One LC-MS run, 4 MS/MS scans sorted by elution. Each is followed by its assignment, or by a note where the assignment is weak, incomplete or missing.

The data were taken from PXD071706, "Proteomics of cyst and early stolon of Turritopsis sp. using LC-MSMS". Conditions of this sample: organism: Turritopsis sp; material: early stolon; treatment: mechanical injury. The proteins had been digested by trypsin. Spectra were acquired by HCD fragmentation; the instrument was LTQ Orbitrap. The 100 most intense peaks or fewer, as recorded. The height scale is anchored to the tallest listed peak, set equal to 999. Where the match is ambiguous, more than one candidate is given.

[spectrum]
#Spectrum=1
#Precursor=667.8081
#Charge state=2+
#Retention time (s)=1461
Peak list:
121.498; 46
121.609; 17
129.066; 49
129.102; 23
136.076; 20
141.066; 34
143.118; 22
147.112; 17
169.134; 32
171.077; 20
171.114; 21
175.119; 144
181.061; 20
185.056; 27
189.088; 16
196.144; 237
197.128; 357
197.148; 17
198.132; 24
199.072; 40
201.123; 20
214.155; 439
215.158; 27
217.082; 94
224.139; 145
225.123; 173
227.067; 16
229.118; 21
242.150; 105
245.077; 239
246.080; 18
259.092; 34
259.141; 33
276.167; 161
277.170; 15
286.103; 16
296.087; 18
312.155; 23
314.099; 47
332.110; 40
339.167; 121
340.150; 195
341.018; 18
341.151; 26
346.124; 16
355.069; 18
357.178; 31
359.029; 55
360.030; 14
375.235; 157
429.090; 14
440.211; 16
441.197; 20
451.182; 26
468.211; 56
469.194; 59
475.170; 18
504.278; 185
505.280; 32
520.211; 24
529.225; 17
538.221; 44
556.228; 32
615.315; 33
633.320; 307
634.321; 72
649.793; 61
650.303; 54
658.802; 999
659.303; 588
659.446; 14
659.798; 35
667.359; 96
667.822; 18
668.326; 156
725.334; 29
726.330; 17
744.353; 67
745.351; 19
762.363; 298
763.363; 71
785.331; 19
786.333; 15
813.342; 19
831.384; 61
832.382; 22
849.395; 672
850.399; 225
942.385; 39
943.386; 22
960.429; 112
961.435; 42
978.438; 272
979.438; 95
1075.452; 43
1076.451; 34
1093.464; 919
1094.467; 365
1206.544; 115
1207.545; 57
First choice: no peptide assigned

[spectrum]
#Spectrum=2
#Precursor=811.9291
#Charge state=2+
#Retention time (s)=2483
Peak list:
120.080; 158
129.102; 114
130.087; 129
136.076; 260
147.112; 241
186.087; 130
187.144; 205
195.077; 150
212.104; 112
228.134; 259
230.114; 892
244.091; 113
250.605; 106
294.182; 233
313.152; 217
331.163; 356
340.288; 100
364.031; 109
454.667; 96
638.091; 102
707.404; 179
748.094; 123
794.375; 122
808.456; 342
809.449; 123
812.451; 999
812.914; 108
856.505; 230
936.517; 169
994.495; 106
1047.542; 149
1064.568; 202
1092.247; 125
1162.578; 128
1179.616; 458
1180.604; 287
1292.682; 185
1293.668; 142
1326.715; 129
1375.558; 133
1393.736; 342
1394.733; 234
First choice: TQTLDQQTATQLFK
Posterior probability: 99%
Assigned peaks: y1 at 147.112; y2 at 294.182; y6 at 707.404; y7 at 808.456; y8 at 936.517; y9 at 1064.568; y10 at 1179.616; y11 at 1292.682; y12 at 1393.736; b2 at 230.114; b3 at 331.163; y1-H2O at 129.102; y1-NH3 at 130.087; y9-NH3 at 1047.542; y10-NH3 at 1162.578; b2-H2O at 212.104; b3-H2O at 313.152; internal-DQ at 244.091; imm(F) at 120.080; y12 iso1 at 1394.733

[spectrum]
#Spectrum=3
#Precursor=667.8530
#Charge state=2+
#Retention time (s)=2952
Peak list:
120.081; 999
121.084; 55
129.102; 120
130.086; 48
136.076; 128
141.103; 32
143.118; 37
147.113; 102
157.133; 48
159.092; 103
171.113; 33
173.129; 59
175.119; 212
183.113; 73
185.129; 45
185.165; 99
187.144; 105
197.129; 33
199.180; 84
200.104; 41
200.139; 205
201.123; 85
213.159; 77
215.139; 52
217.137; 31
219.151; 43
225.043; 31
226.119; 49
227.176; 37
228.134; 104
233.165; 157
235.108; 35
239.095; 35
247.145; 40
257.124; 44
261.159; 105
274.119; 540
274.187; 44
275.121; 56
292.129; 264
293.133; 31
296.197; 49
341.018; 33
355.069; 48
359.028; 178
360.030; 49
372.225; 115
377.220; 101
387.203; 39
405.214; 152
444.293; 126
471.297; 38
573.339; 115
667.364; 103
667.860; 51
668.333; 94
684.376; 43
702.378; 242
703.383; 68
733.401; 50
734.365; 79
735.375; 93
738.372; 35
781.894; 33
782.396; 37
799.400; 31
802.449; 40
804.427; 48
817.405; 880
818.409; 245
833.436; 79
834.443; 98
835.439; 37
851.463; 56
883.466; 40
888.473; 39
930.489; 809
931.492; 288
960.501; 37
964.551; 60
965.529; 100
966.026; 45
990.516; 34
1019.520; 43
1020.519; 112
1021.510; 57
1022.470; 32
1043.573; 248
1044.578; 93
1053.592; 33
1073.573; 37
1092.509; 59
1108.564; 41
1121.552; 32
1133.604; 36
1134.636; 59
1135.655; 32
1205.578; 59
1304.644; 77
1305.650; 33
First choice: unknown

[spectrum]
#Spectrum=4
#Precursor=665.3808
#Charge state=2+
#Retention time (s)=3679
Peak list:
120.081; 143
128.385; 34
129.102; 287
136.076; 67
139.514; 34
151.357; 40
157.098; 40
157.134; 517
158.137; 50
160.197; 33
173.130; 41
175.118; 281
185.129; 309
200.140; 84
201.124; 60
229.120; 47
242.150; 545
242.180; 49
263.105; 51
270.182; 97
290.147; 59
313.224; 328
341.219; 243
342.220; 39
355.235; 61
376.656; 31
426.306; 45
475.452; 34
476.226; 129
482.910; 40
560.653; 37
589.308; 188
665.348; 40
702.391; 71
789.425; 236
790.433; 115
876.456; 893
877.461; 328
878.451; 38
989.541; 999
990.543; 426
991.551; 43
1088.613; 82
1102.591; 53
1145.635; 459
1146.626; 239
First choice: unidentified